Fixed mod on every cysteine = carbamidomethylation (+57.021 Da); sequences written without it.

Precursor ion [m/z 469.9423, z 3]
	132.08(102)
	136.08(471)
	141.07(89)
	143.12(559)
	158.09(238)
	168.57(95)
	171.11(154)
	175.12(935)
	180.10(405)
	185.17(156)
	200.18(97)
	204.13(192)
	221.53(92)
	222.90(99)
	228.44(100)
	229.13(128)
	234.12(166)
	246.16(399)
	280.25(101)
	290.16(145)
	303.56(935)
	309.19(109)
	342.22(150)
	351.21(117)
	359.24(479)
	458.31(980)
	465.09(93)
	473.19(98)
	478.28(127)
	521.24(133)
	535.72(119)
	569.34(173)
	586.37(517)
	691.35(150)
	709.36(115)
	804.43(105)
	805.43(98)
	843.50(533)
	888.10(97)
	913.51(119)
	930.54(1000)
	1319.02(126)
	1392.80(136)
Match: VAGLHSGSLQVLAR, very high
Mods: none
Molecular formula: C61H106N20O18
Precursor error: +4.0 ppm
Cleavages seen: 9 of 13
Source protein: Nephronectin (NPNT, F6VPV6)
Residues: 537-550
Protein's organism: Equus caballus
Precursor neutral mass: 1406.805 Da
Stretches of unproven order: V1-A2, G3-H5, G7-S8
Interpreted peaks: y1 = 175.12, y2 = 246.16, y3 = 359.24, y4 = 458.31, y5 = 586.37, y8 = 843.50, y9 = 930.54, b2 = 171.11, b5 = 478.28, b8 = 709.36, y1-NH3 = 158.09, y2-NH3 = 229.13, y3-NH3 = 342.22, y5-NH3 = 569.34, y9-NH3 = 913.51, b8-H2O = 691.35, b9-H2O = 804.43, a2 = 143.12

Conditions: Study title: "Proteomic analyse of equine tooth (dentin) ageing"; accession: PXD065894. The material is from Equus caballus. Proteins were proteolysed with trypsin. Measured on Q Exactive HF.